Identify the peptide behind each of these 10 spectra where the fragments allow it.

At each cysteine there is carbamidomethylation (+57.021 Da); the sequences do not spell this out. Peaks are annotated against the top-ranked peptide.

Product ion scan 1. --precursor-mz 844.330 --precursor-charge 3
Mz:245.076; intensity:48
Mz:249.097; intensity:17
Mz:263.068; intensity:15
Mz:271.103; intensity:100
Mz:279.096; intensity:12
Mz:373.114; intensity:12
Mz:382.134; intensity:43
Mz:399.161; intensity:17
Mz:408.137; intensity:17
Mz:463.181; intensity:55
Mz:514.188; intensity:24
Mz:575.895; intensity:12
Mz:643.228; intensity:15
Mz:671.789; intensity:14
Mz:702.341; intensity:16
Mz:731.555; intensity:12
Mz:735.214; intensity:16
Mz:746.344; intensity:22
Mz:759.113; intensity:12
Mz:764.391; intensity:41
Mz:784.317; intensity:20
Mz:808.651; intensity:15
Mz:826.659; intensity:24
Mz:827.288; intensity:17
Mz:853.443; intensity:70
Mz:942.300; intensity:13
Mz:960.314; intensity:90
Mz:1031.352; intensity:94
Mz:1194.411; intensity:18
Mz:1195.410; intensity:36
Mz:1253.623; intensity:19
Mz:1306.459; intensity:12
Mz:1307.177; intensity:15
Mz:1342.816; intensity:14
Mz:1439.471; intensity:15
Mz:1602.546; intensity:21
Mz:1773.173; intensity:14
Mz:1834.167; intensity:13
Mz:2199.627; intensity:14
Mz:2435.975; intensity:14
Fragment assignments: {"internal DE": 245.076, "y2": 271.103, "internal YD": 279.096, "y3-NH3": 382.134, "y3": 399.161, "internal YDE": 408.137, "internal PSYD": 463.181, "y4": 514.188, "y5": 643.228, "b7": 746.344, "y8-H2O": 942.300, "y8": 960.314, "y9": 1031.352, "y10": 1194.411}
Best candidate: GLKEGM[Oxidation]NPSYDEYADSDEDQHD (prob. 90%)

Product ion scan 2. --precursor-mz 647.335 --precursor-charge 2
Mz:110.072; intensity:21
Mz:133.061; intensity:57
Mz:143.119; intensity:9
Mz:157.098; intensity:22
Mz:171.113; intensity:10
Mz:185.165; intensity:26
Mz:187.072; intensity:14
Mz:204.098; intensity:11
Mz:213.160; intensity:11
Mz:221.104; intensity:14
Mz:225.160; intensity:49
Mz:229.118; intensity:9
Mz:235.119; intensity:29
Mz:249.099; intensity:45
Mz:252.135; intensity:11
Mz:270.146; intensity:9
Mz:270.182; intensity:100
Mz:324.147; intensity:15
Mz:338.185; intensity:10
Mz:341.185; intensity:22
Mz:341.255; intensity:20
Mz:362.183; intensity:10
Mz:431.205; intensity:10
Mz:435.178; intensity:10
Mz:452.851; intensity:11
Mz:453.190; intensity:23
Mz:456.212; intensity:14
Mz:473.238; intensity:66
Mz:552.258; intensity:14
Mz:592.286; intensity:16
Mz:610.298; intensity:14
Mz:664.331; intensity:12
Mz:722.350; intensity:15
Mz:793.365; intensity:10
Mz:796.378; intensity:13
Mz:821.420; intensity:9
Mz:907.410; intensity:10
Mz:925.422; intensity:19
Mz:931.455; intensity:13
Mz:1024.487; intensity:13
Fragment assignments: {"imm H": 110.072, "y1": 133.061, "internal GL-CO": 143.119, "b2": 157.098, "internal GL": 171.113, "internal LV-CO": 185.165, "y2-NH3": 187.072, "y2": 204.098, "internal LV": 213.160, "internal VE": 229.118, "internal HP": 235.119, "internal PTA-H2O": 252.135, "internal PTA": 270.146, "b3": 270.182, "internal WH": 324.147, "internal PTAA": 341.185, "internal EWH-H2O": 435.178, "internal EWH": 453.190, "y5-NH3": 456.212, "y5": 473.238, "internal VEWH": 552.258, "y6-H2O": 592.286, "y6": 610.298, "y7": 796.378, "y8-H2O": 907.410, "y8": 925.422, "y9": 1024.487}
Best candidate: VGLVEWHPTAAN (prob. 99%)

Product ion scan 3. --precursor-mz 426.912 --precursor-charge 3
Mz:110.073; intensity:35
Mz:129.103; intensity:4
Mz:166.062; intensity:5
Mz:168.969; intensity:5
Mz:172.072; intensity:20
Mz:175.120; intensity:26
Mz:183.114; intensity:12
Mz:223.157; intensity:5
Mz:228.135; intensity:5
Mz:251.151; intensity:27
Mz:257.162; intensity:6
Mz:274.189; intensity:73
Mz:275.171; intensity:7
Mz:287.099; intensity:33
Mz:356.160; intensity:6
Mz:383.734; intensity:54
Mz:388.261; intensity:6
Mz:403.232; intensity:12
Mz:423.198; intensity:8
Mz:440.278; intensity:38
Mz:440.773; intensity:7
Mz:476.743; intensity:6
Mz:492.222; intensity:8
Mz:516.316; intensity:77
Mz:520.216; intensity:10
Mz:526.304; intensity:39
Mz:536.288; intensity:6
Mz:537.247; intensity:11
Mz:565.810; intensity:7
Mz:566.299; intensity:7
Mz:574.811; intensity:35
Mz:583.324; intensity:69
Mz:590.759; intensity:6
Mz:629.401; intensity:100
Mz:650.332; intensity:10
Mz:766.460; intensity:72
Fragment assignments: {"imm H": 110.073, "internal NG": 172.072, "y1": 175.120, "internal IH-CO": 223.157, "b2": 228.135, "internal IH": 251.151, "a3": 257.162, "y2": 274.189, "internal NGD": 287.099, "y6^2+": 383.734, "y3": 403.232, "internal GDIH": 423.198, "y7^2+": 440.278, "y4": 516.316, "y9^2+": 526.304, "y10-NH3^2+": 574.811, "y10^2+": 583.324, "y5": 629.401, "b6": 650.332, "y6": 766.460}
Best candidate: INGDIHLLEVR (prob. 99%)

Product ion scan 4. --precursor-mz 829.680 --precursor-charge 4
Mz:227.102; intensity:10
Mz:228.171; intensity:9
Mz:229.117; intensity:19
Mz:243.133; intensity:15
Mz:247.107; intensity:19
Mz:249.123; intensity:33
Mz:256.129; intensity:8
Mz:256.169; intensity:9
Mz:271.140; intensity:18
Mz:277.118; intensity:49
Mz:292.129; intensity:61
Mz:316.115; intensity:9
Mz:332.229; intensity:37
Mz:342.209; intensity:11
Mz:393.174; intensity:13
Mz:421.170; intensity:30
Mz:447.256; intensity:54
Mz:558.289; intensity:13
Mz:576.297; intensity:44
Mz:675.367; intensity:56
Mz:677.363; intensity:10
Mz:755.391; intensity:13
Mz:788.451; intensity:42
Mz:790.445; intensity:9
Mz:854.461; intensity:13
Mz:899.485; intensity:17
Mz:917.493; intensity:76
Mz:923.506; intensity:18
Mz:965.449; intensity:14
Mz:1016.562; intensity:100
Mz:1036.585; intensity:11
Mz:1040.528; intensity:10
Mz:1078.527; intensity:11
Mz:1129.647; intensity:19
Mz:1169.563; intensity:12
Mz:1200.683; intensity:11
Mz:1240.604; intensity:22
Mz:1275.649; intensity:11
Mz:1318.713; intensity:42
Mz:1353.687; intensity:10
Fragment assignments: {"internal EP": 227.102, "internal EV": 229.117, "internal EL": 243.133, "internal FE-CO": 249.123, "internal PAS": 256.129, "a3": 256.169, "internal FE": 277.118, "internal SGF": 292.129, "internal GEE": 316.115, "y3": 332.229, "internal SGFE": 421.170, "y4": 447.256, "y5-H2O": 558.289, "y5": 576.297, "y6": 675.367, "y7": 788.451, "y8-H2O": 899.485, "y8": 917.493, "y9": 1016.562, "y29^3+": 1040.528, "y10": 1129.647, "y11": 1200.683}
Best candidate: VPSDKSGFEPASLKEEVGEEAIVELVEN[Deamidated]GKK (prob. 90%)

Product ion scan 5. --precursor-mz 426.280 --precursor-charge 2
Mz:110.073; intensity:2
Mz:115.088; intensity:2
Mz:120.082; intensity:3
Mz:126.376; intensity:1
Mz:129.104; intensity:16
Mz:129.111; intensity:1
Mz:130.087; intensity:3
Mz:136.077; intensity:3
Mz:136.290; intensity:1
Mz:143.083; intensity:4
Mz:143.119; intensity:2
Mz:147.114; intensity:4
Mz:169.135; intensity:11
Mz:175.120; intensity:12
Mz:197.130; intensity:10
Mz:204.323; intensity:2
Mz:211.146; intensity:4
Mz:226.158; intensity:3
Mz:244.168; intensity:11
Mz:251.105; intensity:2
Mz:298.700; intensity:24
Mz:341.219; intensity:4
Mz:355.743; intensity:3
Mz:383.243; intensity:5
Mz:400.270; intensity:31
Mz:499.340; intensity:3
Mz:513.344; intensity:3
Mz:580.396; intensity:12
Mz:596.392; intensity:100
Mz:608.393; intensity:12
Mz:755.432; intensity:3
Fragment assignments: {"a1": 129.104, "y1-NH3": 130.087, "y1": 147.114, "internal VP-CO": 169.135, "internal VP": 197.130, "y2-H2O": 226.158, "y2": 244.168, "y5^2+": 298.700, "y3-NH3": 383.243, "y3": 400.270, "y4": 499.340, "a5": 580.396, "y5": 596.392, "b5": 608.393}
Best candidate: [Carbamyl]-IVPVRPK (prob. 99%)

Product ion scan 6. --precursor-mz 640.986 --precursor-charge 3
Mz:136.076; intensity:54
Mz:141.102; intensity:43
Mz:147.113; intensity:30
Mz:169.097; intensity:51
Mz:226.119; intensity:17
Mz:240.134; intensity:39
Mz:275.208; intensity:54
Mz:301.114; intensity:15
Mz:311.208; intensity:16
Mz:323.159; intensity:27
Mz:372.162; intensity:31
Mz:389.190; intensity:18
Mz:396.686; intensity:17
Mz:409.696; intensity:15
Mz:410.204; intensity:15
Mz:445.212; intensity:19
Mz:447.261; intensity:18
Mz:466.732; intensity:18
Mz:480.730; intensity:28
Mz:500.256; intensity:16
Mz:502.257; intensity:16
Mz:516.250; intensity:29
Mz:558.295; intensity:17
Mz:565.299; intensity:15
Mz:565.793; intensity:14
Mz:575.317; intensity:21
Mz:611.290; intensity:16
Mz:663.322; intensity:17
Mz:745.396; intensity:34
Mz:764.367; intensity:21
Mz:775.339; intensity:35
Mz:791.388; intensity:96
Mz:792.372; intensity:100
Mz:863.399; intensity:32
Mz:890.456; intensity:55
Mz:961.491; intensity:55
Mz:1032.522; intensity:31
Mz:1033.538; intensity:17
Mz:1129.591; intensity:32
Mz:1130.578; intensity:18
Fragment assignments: {"imm Y": 136.076, "internal PA-CO": 141.102, "y1": 147.113, "internal PA": 169.097, "internal PAA": 240.134, "y2": 275.208, "internal QGD": 301.114, "b5-H2O^2+": 323.159, "b3": 372.162, "b6^2+": 396.686, "b7^2+": 445.212, "y4": 447.261, "b8^2+": 480.730, "b4": 500.256, "b9^2+": 516.250, "y5-NH3": 558.295, "y11^2+": 565.299, "b10^2+": 565.793, "y5": 575.317, "b5": 663.322, "a6": 764.367, "b6-NH3": 775.339, "y7": 791.388, "b6": 792.372, "y8": 890.456, "y9": 961.491, "y10": 1032.522, "y11": 1129.591, "b10": 1130.578}
Best candidate: [Carbamyl]-GRDKYEPAAVSEQGDKK (prob. 99%)

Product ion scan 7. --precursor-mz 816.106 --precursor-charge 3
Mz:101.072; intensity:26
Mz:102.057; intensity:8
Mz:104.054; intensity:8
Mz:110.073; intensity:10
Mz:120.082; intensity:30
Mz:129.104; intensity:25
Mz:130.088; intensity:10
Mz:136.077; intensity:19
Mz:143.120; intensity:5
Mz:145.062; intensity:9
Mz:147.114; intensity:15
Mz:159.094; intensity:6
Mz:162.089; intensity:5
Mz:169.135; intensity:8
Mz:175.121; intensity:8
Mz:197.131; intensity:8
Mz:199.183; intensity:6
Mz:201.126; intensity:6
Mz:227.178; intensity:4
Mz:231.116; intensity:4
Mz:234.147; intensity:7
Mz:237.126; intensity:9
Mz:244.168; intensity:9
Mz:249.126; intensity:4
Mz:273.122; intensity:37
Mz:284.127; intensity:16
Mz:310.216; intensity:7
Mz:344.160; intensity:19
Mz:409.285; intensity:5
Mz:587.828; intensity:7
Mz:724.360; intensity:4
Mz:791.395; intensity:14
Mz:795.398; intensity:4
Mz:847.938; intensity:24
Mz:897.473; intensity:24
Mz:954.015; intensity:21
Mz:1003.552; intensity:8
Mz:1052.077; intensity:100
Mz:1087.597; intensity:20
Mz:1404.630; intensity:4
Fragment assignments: {"y15^2+": 847.938, "y16^2+": 897.473, "y17^2+": 954.015, "y18^2+": 1003.552, "y19^2+": 1052.077, "y20^2+": 1087.597}
Best candidate: [Carbamyl]-DNAPVIVLPTLQNDTAELQVPR (prob. 60%)

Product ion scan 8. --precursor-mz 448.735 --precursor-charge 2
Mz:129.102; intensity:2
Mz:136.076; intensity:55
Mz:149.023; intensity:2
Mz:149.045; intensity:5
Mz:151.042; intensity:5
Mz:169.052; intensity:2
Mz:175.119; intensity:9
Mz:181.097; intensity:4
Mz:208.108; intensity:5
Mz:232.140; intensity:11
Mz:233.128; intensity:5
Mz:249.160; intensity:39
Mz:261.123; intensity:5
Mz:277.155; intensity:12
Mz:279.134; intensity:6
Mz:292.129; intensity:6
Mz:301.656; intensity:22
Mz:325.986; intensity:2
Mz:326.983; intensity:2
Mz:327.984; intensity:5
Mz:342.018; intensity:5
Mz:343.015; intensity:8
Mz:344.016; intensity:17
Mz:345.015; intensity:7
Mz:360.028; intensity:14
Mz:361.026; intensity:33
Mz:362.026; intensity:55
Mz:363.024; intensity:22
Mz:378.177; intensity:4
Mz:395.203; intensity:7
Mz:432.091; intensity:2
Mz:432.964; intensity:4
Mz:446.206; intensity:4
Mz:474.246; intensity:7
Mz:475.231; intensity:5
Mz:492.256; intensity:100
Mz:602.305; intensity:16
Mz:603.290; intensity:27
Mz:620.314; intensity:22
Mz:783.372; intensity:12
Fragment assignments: {"imm Y": 136.076, "y1": 175.119, "y2": 232.140, "internal PY-CO": 233.128, "a2": 249.160, "internal PY": 261.123, "b2": 277.155, "internal YQ": 292.129, "y3-NH3": 378.177, "y3": 395.203, "internal QPYG": 446.206, "y4-H2O": 474.246, "y4-NH3": 475.231, "y4": 492.256, "y5-NH3": 603.290, "y5": 620.314, "y6": 783.372}
Best candidate: IYQPYGR (prob. 99%)

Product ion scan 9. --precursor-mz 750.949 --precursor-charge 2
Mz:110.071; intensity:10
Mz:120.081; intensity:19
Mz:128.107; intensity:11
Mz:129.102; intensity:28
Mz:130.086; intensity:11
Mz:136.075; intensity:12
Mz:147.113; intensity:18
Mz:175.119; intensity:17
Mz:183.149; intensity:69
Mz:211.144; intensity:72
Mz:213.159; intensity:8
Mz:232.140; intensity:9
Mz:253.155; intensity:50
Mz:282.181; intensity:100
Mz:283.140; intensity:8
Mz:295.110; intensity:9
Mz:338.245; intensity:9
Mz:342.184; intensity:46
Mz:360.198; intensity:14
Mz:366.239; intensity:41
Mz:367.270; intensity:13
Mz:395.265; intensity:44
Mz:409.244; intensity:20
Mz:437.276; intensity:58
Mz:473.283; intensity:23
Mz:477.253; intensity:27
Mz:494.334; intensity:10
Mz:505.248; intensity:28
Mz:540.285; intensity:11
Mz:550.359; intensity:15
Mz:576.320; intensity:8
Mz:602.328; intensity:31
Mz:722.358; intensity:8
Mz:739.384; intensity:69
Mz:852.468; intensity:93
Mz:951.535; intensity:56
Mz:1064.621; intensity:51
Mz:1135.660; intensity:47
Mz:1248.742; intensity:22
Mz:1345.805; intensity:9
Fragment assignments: {"imm H": 110.071, "a1": 128.107, "y1": 175.119, "internal PL-CO": 183.149, "internal PL": 211.144, "internal LV": 213.159, "y2": 232.140, "b2": 253.155, "internal PLA": 282.181, "a3": 338.245, "y4": 360.198, "b3": 366.239, "internal PLAL": 395.265, "b4": 437.276, "y5": 473.283, "internal PLALV": 494.334, "b5": 550.359, "y6": 602.328, "y7-NH3": 722.358, "y7": 739.384, "y8": 852.468, "y9": 951.535, "y10": 1064.621, "y11": 1135.660, "y12": 1248.742, "y13": 1345.805}
Best candidate: [Acetyl]-LPLALVLHELGAGR (prob. 99%)

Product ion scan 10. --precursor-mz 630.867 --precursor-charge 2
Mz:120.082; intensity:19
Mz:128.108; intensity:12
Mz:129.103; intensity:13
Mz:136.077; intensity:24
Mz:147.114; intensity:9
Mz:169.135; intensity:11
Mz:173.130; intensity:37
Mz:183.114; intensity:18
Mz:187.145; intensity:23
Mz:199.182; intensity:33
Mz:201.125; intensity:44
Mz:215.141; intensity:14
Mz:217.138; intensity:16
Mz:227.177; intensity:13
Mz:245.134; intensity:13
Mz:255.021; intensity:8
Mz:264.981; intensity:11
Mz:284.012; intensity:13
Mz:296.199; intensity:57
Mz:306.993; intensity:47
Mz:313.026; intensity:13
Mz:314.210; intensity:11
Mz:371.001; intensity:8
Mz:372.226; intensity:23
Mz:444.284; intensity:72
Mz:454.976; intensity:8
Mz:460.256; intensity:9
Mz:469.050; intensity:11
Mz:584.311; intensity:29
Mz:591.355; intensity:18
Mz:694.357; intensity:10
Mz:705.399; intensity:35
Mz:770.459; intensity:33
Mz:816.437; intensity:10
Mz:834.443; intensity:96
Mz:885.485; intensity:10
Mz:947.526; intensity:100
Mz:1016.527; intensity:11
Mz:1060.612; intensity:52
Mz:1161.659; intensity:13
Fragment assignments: {"imm F": 120.082, "y1-H2O": 129.103, "y1": 147.114, "a2": 173.130, "b2-H2O": 183.114, "internal TI-CO": 187.145, "internal II-CO": 199.182, "b2": 201.125, "internal TI": 215.141, "internal II": 227.177, "b3-H2O": 296.199, "b3": 314.210, "y4": 444.284, "y5": 591.355, "y6": 705.399, "y7-H2O": 816.437, "y7": 834.443, "y8": 947.526, "y9": 1060.612, "y10": 1161.659}
Best candidate: VTIIENFPSLK (prob. 99%)

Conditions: The sample comes from Homo sapiens. The data were collected using HCD fragmentation.